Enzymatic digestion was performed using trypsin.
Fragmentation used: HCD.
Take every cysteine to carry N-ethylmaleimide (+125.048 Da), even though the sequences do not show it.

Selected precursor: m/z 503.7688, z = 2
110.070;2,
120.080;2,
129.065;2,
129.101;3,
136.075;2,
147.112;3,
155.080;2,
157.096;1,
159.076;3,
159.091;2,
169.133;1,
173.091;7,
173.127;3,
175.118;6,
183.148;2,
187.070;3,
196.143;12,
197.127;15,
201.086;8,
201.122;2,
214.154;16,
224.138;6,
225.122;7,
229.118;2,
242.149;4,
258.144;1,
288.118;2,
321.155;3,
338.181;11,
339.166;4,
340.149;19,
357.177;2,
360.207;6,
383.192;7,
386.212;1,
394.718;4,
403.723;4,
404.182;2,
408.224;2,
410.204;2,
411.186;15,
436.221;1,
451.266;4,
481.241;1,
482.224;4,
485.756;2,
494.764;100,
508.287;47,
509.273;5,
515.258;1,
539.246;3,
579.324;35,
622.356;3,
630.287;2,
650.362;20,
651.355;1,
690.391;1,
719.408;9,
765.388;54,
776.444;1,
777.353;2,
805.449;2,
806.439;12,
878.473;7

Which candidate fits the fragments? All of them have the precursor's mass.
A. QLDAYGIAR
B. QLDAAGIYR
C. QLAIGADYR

It's B: QLDAAGIYR. Matched b and y ions: 8 for A, 10 for B and 6 for C.

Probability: 99%
Peaks accounted for:
int(AG) 129.065
imm. Y 136.075
int(DA-28) 159.076
y1 175.118
int(DA) 187.070
int(LD-28) 201.122
a2 214.154
b2-18 224.138
b2-17 225.122
int(LD) 229.118
b2 242.149
y2-17 321.155
y2 338.181
b3-18 339.166
b3-17 340.149
b3 357.177
b4-18 410.204
b4-17 411.186
y3 451.266
b5-18 481.241
b5-17 482.224
precursor-18(2+) 494.764
y4 508.287
b6-17 539.246
y5 579.324
y6 650.362
y7 765.388
y8 878.473